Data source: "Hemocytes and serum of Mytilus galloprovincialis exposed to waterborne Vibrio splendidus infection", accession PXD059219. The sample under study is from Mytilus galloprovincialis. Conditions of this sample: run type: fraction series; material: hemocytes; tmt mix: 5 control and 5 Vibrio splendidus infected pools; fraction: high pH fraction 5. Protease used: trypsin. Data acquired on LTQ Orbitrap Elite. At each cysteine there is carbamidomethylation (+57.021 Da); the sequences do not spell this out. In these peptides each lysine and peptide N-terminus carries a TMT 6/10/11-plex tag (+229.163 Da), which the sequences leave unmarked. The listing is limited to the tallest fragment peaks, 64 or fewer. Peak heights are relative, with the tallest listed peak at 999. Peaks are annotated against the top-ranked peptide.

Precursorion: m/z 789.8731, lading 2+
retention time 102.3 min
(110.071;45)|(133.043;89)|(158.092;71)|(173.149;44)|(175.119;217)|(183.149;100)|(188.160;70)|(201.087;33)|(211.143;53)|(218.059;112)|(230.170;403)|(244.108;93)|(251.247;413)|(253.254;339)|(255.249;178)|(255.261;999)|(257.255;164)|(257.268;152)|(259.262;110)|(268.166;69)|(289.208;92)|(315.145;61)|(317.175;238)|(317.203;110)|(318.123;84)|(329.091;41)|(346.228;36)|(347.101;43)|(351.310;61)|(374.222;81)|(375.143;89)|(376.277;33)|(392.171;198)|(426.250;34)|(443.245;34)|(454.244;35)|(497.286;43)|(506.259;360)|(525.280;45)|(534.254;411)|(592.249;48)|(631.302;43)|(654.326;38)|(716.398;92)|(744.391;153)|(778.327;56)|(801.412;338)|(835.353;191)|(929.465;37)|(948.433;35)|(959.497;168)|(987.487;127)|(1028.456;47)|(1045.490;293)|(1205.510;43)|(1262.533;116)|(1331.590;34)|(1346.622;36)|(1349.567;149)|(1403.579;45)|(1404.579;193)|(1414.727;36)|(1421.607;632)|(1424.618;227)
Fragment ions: y1 = 175.119 | y3 = 392.171 | y5 = 592.249 | y6 = 778.327 | y7 = 835.353 | y8 = 948.433 | y9 = 1045.490 | y10 = 1205.510 | y11 = 1262.533 | b1 = 317.203 | b2 = 374.222 | b3 = 534.254 | b4 = 631.302 | b5 = 744.391 | b6 = 801.412 | b7 = 987.487 | y1-NH3 = 158.092 | y2-NH3 = 318.123 | y3-NH3 = 375.143 | y9-NH3 = 1028.456 | a1 = 289.208 | a2 = 346.228 | a3 = 506.259 | a5 = 716.398 | a7 = 959.497 | int(PLG) = 268.166 | int(GWA) = 315.145 | int(EGC-H2O) = 329.091 | int(EGC) = 347.101 | int(PLGW) = 454.244 | int(PLGWA) = 525.280 | int(PLGWAE) = 654.326 | C(cam) immonium = 133.043 | cleaved tag = 230.170
Peptide call: SGCPLGWAEGCR - near certain, 99%
PTMs: only the fixed ones; Formula: C63[13C]4H104N19[15N]O20S2; Theoretical neutral mass: 1577.7282 Da; Intensity explained: 48%; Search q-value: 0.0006; Protein match: Apextrin C-terminal domain-containing protein (MGAL_10B087109, A0A8B6ECZ6); Precursor neutral mass: 1577.732 Da; Residues the ladder does not order: A8-E9, G10-C11